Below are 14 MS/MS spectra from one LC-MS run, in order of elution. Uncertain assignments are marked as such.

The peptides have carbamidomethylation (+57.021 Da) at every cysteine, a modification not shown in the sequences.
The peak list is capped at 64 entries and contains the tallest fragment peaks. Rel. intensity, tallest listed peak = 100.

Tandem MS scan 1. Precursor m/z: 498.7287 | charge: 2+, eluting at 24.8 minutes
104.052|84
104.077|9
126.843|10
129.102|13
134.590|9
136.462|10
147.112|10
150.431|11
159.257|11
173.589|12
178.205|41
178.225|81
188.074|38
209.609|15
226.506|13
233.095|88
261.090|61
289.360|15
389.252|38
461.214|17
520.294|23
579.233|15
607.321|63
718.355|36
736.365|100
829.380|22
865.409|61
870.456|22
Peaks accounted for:
147.112: y_1 +K
389.252: y_2 +K(gg)
520.294: y_3 +M
607.321: y_4 +S
736.365: y_5 +E
865.409: y_6 +E
261.090: b_2 +ME
129.102: y_1-H2O
718.355: y_5-H2O
233.095: a_2
461.214: int. SMK(gg)
104.052: immonium M
Proposed sequence: MEESMK(gg)K (98%)
Mass error: +1.2 ppm | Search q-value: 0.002 | Organism: Homo sapiens | Neutral mass: 995.443 Da

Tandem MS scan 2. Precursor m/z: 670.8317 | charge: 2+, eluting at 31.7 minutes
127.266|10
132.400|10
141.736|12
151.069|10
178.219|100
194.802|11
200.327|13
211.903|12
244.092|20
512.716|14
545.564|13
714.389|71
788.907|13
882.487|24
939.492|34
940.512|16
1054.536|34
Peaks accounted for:
714.389: y_5
882.487: y_7 +PA
939.492: y_8 +G
1054.536: y_9 +D
Proposed sequence: SAQDGPAPAEK(gg)R (90%)
Mass error: +0.6 ppm | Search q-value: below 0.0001 | Organism: Homo sapiens | Neutral mass: 1339.649 Da

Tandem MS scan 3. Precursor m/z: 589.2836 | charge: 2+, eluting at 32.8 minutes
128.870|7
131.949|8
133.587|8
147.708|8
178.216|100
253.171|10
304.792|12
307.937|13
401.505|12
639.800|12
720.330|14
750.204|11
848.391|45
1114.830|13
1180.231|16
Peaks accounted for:
720.330: y_5
848.391: y_6 +Q
Proposed sequence: SK(gg)QEWETR (90%)
Mass error: +0.3 ppm | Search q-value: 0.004 | Organism: Homo sapiens | Neutral mass: 1176.553 Da

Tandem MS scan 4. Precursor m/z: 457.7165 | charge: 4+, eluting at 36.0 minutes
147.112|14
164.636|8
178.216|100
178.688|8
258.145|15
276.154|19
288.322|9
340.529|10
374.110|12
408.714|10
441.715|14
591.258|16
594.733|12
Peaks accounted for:
147.112: y_1 +K
276.154: y_2 +E
591.258: y_5 +AED
441.715: y_7(2+) +YK
258.145: y_2-H2O
Proposed sequence: M(ox)VQEAEK(gg)YKAEDEK (60%) or M(ox)VQEAEKYK(gg)AEDEK (30%)
The fragments leave the site open.
Organism: Homo sapiens | Neutral mass: 1826.837 Da

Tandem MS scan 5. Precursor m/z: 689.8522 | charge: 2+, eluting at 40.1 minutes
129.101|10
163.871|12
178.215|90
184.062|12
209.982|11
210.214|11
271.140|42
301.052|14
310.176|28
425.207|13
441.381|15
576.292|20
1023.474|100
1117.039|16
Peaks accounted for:
310.176: y_2 +YK
425.207: y_3 +D
1023.474: y_8
129.101: y_1-H2O
Proposed sequence: LK(gg)NQLNEDYK (90%)
Mass error: +0.7 ppm | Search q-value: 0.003 | Organism: Homo sapiens | Neutral mass: 1377.690 Da

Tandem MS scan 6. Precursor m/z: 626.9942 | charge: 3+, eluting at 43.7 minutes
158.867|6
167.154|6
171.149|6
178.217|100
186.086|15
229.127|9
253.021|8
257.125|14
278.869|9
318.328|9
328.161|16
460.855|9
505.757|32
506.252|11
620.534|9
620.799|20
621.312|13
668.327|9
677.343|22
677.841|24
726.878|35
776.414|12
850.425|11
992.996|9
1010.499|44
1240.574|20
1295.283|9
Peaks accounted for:
1010.499: y_7
505.757: y_7(2+)
1240.574: y_9 +TE
620.799: y_9(2+)
677.343: y_10(2+) +I
726.878: y_11(2+) +V
776.414: y_12(2+) +V
186.086: b_3 +AGG
257.125: b_4 +A
328.161: b_5 +A
668.327: y_10-H2O(2+)
621.312: p-NH3(3+)
677.841: y_10(2+)+i
Proposed sequence: AGGAAVVITEPEHTK(gg)ER (90%)
Mass error: +0.7 ppm | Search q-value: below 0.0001 | Organism: Homo sapiens | Neutral mass: 1877.961 Da

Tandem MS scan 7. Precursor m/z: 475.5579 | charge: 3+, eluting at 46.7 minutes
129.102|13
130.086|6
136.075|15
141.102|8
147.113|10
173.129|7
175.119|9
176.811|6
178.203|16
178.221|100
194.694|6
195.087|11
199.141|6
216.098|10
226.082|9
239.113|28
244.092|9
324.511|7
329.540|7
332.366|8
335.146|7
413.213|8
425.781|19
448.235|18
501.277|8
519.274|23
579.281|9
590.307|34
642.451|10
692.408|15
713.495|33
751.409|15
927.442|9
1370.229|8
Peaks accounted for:
175.119: y_1 +R
335.146: y_2 +C
448.235: y_3 +L
519.274: y_4 +A
590.307: y_5 +A
244.092: b_2 +NE
226.082: b_2-H2O
216.098: a_2
136.075: immonium Y
Proposed sequence: NEADYK(gg)AALCR (99%)
Mass error: +0.3 ppm | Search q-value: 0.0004 | Organism: Homo sapiens | Neutral mass: 1423.652 Da

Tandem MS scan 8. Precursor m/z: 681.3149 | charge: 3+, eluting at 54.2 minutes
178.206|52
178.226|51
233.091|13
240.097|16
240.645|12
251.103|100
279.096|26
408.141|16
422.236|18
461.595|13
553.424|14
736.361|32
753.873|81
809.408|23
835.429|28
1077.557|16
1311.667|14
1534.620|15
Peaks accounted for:
422.236: y_3 +QFK
736.361: y_6 +ENA
835.429: y_7 +V
1077.557: y_8 +K(gg)
753.873: y_12(2+)
279.096: b_2 +DY
408.141: b_3 +E
251.103: a_2
Proposed sequence: DYEQPTCAK(gg)VENAQFK (90%)
Mass error: +0.9 ppm | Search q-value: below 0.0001 | Organism: Homo sapiens | Neutral mass: 2040.923 Da

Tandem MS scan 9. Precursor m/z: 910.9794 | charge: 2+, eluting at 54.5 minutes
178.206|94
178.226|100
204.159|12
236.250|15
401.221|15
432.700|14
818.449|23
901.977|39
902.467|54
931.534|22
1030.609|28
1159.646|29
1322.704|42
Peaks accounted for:
818.449: y_6
931.534: y_7 +L
1030.609: y_8 +V
1159.646: y_9 +E
1322.704: y_10 +Y
901.977: p-H2O(2+)
902.467: p-NH3(2+)
Proposed sequence: QVAEAYEVLSDAKK(gg)R (50%) or QVAEAYEVLSDAK(gg)KR (40%)
The fragments leave the site open.
Neutral mass: 1819.944 Da

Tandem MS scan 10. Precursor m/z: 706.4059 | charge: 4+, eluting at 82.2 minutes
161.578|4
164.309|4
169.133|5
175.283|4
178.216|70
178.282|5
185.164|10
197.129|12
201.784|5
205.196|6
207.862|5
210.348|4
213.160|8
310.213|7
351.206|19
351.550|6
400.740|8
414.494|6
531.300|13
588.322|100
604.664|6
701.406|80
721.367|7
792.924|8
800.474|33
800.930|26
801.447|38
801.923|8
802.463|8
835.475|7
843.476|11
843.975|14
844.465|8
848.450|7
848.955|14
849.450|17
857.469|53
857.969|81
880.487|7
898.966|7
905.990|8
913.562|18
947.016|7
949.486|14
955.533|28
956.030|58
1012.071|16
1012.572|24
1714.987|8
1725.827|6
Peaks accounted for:
531.300: y_3 +NK(gg)R
588.322: y_4 +G
701.406: y_5 +L
351.206: y_5(2+)
800.474: y_6 +V
400.740: y_6(2+)
913.562: y_7 +L
721.367: b_6
949.486: b_8 +LD
800.930: b_14(2+)
857.469: b_15(2+) +I
905.990: b_16(2+) +P
955.533: b_17(2+) +V
1012.071: b_18(2+) +L
848.955: b_15-NH3(2+)
947.016: b_17-NH3(2+)
169.133: int. PV-CO
185.164: int. VL-CO
197.129: int. PV
213.160: int. VL
310.213: int. IPV
849.450: b_15-NH3(2+)+i
857.969: b_15(2+)+i
956.030: b_17(2+)+i
1012.572: b_18(2+)+i
Proposed sequence: NELHNLLDKPQLQGIPVLVLGNK(gg)R (90%)
Mass error: +0.7 ppm | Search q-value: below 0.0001 | Neutral mass: 2821.594 Da

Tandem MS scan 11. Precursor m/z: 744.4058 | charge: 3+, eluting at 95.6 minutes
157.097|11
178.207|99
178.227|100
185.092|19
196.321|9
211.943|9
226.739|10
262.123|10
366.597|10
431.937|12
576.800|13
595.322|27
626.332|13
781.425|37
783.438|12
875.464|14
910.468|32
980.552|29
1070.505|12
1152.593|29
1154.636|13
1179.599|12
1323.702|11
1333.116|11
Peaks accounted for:
595.322: y_5
781.425: y_7 +SV
910.468: y_8 +E
1152.593: y_9 +K(gg)
576.800: y_9(2+)
626.332: y_10(2+) +V
875.464: y_15(2+)
185.092: b_2 +SP
980.552: b_10
157.097: a_2
Proposed sequence: SPSPLVSLQAVK(gg)ESVSSFVR (90%)
Mass error: -0.1 ppm | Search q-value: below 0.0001 | Organism: Homo sapiens | Neutral mass: 2230.196 Da

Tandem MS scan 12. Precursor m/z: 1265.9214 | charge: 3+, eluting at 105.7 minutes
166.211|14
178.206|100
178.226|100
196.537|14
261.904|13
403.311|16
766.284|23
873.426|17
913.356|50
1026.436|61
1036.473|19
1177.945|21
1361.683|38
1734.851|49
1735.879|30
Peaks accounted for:
1361.683: y_11
1734.851: y_14 +PEF
766.284: b_6
913.356: b_7 +F
1026.436: b_8 +I
Proposed sequence: (pyro)-QVHCEEFIPEFEK(gg)QYPEFPWTDVQAEIFR (60%)
Neutral mass: 3794.742 Da

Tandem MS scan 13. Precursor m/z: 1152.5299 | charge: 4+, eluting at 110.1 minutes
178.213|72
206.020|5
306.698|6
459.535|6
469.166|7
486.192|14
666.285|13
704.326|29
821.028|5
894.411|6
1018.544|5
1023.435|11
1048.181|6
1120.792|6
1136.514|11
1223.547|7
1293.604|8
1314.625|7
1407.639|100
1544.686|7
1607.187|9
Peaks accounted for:
666.285: y_5
894.411: y_7 +DI
1023.435: y_8 +E
1136.514: y_9 +I
1223.547: y_10 +S
1407.639: y_12 +PS
704.326: y_12(2+)
486.192: b_5
469.166: b_5-NH3
Proposed sequence: NENGAPEDEENFEEAIK(gg)NVNTALNTTQIPSSIEDIFNDDR (60%)
Neutral mass: 4606.090 Da

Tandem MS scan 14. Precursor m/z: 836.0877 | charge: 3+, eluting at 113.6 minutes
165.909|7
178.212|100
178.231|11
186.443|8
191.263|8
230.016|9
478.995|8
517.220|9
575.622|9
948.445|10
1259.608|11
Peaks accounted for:
1259.608: y_10
948.445: y_16(2+)
Proposed sequence: QLQQLISFSMAWANHVFLGCR (60%)
Neutral mass: 2505.241 Da

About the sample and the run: Sample: Homo sapiens. Experimental condition: strain: HEK293T; material: cells; genotype: mysterin RING finger mutant (H4014N) overexpression; extract: K-ε-GG ubiquitin remnant peptide enrichment. The proteins underwent trypsin digestion. Instrument: Orbitrap Fusion Lumos (fragmentation by HCD).